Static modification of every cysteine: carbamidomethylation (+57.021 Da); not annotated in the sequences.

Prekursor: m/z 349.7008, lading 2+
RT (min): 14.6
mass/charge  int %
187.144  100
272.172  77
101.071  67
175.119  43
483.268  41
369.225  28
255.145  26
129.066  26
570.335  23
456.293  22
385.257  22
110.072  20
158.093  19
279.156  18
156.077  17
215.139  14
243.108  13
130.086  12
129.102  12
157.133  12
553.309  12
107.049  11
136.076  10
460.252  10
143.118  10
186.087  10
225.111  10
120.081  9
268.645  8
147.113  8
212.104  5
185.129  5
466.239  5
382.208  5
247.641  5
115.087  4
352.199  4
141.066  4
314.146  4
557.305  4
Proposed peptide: GANAIPR, probability 98%
Modifications: none
Precursor mass error: -0.1 ppm
Matched intensity: 50%
Bond coverage: 5 of 6
Observed mass: 697.387 Da
Fragment matches:
101.071: a_2
129.066: b_2
157.133: AI-CO internal
158.093: y_1-NH3
175.119: y_1
185.129: AI internal
186.087: AN internal
243.108: b_3
255.145: y_2-NH3
272.172: y_2
314.146: b_4
385.257: y_3
456.293: y_4
553.309: y_5-NH3
570.335: y_5

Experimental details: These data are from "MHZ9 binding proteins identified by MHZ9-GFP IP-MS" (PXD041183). Organism(s): Oryza sativa. The enzyme used for digestion was trypsin. MS/MS acquired on Q Exactive.